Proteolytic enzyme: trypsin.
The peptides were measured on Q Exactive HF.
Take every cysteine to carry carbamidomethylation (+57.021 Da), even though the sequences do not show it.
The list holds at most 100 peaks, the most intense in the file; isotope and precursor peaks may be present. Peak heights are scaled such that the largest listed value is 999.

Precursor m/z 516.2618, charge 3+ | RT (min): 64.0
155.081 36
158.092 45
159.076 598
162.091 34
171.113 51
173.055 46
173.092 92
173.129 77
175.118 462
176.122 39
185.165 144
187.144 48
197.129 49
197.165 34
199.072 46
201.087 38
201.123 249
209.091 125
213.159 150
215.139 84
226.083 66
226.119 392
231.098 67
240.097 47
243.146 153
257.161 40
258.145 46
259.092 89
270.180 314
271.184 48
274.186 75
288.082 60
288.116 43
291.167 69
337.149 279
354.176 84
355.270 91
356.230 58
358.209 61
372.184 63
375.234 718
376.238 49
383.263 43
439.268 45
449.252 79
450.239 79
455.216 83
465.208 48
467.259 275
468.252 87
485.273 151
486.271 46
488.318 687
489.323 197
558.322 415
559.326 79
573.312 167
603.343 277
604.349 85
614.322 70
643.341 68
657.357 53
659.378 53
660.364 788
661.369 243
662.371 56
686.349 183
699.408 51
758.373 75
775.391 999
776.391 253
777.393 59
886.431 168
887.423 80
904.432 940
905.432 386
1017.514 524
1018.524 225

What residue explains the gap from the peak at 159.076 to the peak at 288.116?
The residue matching the gap of 129.040 is glutamate (E), residue mass 129.043.

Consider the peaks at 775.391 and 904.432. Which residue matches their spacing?
The gap amounts to 129.041; the matching residue is glutamate (E) at residue mass 129.043.

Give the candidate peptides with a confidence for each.
SAENKLEN[+0.9840]GDITVR (0.99)

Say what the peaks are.
175.12 → y1 +R
274.19 → y2 +V
375.23 → y3 +T
488.32 → y4 +I
603.34 → y5 +D
660.36 → y6 +G
775.39 → y7 +N[+0.9840]
904.43 → y8 +E
1017.51 → y9 +L
573.31 → y10^2+ +K
159.08 → b2 +SA
288.12 → b3 +E
643.34 → b6 +NKL
158.09 → y1-NH3
257.16 → y2-NH3
358.21 → y3-NH3
886.43 → y8-H2O
173.06 → internal N[+0.9840]G
173.09 → internal AE-CO
173.13 → internal TV-CO
187.14 → internal IT-CO
197.13 → internal IT-H2O
201.09 → internal AE
201.12 → internal TV
215.14 → internal IT
243.15 → internal NK
288.08 → internal N[+0.9840]GD
354.18 → internal ENK-H2O
356.23 → internal NKL
372.18 → internal ENK
485.27 → internal ENKL
176.12 → y1 iso1
376.24 → y3 iso1
489.32 → y4 iso1
604.35 → y5 iso1
661.37 → y6 iso1
662.37 → y6 iso2
776.39 → y7 iso1
777.39 → y7 iso2
905.43 → y8 iso1
1018.52 → y9 iso1

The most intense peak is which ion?
Peak m/z 775.391 -> y7: the last 7 residues (NGDITVR), charge 1+.

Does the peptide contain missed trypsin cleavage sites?
1, namely after K5.

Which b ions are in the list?
b2, b3 and b6.